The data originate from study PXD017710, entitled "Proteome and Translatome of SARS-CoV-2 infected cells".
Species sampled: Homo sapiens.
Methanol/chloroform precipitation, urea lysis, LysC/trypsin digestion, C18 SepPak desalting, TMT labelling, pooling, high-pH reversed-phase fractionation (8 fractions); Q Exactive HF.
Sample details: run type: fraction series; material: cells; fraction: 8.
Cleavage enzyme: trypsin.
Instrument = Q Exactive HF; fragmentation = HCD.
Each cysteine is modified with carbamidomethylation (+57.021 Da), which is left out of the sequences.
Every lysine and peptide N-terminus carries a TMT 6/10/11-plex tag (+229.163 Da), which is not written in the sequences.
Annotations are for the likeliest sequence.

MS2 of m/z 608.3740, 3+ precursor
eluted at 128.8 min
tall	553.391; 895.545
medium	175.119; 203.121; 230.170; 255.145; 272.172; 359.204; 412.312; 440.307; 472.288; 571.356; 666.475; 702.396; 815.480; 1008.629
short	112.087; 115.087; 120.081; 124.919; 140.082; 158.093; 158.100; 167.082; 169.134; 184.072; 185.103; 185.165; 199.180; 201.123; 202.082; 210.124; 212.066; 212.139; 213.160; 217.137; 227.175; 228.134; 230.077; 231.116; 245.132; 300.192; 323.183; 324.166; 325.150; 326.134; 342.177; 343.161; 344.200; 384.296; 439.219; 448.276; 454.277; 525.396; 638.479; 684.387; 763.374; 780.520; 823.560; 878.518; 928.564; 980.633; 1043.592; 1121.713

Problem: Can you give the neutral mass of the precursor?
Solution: Neutral mass: 1822.100 Da; formula: (m/z − 1.00728) × 3.

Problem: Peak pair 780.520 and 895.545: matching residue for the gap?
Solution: The peaks are 115.025 apart, matching aspartate (D) with residue mass 115.027.

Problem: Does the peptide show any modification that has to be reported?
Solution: None.

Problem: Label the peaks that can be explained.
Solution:
- 112.087: immonium R-NH3
- 158.093: y1-NH3+
- 175.119: y1+
- 185.165: internal VL-CO
- 199.180: internal LL-CO
- 201.123: internal LS
- 202.082: internal ND-CO
- 203.121: internal MV-CO
- 213.160: internal VL
- 217.137: internal LM-CO
- 227.175: internal LL
- 228.134: y4-NH3++
- 230.077: internal ND
- 230.170: tag ion
- 231.116: internal MV
- 245.132: internal LM
- 255.145: y2-NH3+
- 272.172: y2+
- 300.192: internal VLS
- 342.177: y3-NH3+
- 343.161: internal LND
- 344.200: internal LMV
- 359.204: y3+
- 412.312: a2+
- 440.307: b2+
- 454.277: y4-H2O+
- 472.288: y4+
- 525.396: a3+
- 553.391: b3+
- 571.356: y5+
- 638.479: a4+
- 666.475: b4+
- 684.387: y6-H2O+
- 702.396: y6+
- 780.520: b5+
- 815.480: y7+
- 878.518: b6-NH3+
- 895.545: b6+
- 928.564: y8+
- 980.633: a7+
- 1008.629: b7+
- 1043.592: y9+
- 1121.713: b8+

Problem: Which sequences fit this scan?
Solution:
* PLLLNDLLMVLSPR 99%

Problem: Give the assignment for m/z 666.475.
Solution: The signal at m/z 666.475 is annotated b4+: the first 4 residues (PLLL), charge 1+.

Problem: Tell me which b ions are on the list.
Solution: b2, b3, b4, b5, b6, b7 and b8.